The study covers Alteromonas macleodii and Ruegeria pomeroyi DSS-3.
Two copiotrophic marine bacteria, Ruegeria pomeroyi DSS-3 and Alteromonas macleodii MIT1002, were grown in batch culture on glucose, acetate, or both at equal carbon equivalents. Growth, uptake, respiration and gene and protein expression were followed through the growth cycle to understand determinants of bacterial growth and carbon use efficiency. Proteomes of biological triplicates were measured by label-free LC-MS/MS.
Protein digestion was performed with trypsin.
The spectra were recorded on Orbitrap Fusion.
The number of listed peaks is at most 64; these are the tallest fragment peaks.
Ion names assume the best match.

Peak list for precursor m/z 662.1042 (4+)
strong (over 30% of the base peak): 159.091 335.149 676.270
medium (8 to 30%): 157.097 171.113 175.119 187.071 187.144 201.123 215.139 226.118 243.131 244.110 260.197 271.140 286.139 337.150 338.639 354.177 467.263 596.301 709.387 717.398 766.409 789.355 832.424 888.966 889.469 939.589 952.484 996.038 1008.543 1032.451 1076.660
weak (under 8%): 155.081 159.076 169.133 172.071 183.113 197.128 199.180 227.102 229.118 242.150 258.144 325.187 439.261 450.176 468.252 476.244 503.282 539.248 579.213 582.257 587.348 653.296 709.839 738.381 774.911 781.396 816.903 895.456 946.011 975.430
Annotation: [(157.10, "b2"), (242.15, "int(AAV)"), (258.14, "a3"), (260.20, "y2"), (271.14, "int(VNG)"), (286.14, "b3"), (539.25, "b6-NH3"), (717.40, "y13²⁺"), (738.38, "b8-H2O"), (774.91, "y14²⁺"), (832.42, "y15²⁺"), (888.97, "y16²⁺"), (889.47, "y16²⁺ M+1"), (939.59, "y9"), (996.04, "y18²⁺")]
ID: VGEVNGVTIIDDYGHHPVEIAAVLK
Estimated confidence: 0.90
Other candidates: nothing close
PTMs: none; Molecular formula: C119H189N31O37; Calculated mass: 2644.3861 Da; Share of listed intensity explained: 25%; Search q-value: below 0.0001; Precursor neutral mass: 2644.388 Da
Likely interfering peptide: LEPGAQIEIGWLPEDC[+57.0215]R (3+, m/z 661.66): y1 175.12, y2 335.15, y3 450.18, b6 596.30, y5 676.27, b7 709.39, y6 789.36, y7 975.43, b10 1008.54, y8 1032.45